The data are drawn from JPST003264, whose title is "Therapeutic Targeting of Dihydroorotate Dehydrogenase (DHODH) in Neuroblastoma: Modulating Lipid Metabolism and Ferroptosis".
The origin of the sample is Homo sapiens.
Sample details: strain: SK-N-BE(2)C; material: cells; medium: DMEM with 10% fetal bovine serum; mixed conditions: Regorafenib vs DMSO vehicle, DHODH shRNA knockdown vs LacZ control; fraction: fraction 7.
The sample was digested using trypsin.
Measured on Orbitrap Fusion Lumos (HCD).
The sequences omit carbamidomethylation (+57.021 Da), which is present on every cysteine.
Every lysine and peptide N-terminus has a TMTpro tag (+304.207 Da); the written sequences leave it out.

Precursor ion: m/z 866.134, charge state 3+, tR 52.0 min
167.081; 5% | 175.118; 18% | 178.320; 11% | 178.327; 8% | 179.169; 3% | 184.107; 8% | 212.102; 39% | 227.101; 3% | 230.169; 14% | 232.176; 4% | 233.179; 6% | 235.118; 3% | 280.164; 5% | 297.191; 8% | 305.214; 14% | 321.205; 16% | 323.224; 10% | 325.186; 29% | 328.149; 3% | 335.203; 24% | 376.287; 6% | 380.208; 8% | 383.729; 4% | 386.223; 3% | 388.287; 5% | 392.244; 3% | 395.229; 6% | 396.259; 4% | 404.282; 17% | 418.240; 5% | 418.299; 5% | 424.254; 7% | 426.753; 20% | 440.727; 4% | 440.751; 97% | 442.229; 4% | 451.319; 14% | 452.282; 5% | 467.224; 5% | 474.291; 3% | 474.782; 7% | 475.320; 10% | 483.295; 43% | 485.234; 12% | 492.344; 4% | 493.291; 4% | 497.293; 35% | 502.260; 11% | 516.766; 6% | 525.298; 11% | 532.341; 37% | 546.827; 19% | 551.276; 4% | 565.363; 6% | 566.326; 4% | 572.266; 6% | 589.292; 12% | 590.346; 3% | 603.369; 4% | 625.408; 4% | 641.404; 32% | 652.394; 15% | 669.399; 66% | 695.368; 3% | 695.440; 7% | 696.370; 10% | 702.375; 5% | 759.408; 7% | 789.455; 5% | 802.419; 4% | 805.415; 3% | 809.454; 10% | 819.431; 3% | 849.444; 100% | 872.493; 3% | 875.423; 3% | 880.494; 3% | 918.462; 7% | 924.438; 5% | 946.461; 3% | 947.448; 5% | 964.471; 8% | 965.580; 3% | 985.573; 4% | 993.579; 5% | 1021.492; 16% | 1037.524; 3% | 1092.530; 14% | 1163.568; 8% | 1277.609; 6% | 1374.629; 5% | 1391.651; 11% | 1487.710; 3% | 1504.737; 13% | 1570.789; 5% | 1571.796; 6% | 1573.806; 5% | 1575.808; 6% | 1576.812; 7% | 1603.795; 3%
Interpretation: VAGHPNIVINNAAGN[Deamidated]FISPTER
ID confidence: good
Chemical formula: C108[13C]7H183N31[15N]2O35 | Intensity explained: 64% | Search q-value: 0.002 | Source protein: 2,4-dienoyl-CoA reductase [(3E)-enoyl-CoA-producing], mitochondrial (DECR1, Q16698) | Position in protein: 134-155 | Precursor neutral mass: 2595.380 Da
Annotated peaks: 849.444: y7, 440.751: b6++, 669.399: b4, 212.102: int(PN), 532.341: b3, 497.293: b7++, 641.404: a4, 325.186: int(PNI), 335.203: b4++, 546.827: b8++, 175.118: y1, 404.282: b1, 1021.492: y9, 1092.530: y10, 305.214: cleaved tag, 1504.737: y14, 485.234: y4-NH3, 589.292: y5, 502.260: y4, 1391.651: y13, 475.320: b2, 1163.568: y11, 964.471: y8, 184.107: int(PN-CO), 424.254: int(PNIV), 376.287: a1, 572.266: y5-NH3, 1277.609: y12, 1374.629: y13-NH3, 702.375: y6, 993.579: b7, 947.448: y8-NH3, 383.729: b5++, 603.369: b9++, 1603.795: y15, 1487.710: y14-NH3, 946.461: y8-H2O, 328.149: int(PTE), 235.118: int(HP), 880.494: b6, 965.580: a7